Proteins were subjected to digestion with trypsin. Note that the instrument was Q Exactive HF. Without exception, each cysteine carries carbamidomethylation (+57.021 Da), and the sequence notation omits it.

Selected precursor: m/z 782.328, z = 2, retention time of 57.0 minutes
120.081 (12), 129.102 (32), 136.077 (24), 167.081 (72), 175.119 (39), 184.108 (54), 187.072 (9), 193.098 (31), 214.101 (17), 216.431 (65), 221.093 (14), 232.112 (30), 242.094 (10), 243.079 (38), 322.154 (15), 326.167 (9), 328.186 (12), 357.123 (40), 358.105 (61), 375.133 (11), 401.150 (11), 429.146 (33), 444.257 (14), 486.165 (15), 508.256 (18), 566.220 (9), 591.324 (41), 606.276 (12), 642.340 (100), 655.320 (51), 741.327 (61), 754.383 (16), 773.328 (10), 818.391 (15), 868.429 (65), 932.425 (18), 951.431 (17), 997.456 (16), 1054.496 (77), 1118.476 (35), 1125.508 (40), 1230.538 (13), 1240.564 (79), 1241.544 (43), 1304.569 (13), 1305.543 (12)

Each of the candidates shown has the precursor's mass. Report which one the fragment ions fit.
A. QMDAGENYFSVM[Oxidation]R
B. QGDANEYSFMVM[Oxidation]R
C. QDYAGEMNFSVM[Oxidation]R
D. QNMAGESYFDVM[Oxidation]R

A

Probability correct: 99%
Marked peaks: y11-CH4SO 1240.564, y9-CH4SO 1054.496, y7-CH4SO 868.429, b3-NH3 358.105, y5 655.320, y5-CH4SO 591.324, b3-H2O 357.123, y1 175.119, b2-NH3 243.079, y9 1118.476, b4-NH3 429.146, a2 232.112, imm. Y 136.077, y7 932.425, y4 508.256, y6-CH4SO 754.383, b5-NH3 486.165, y6 818.391, y2 322.154, y4-CH4SO 444.257, y11 1304.569, imm. F 120.081, b3 375.133, b2-H2O 242.094, p-H2O^2 773.328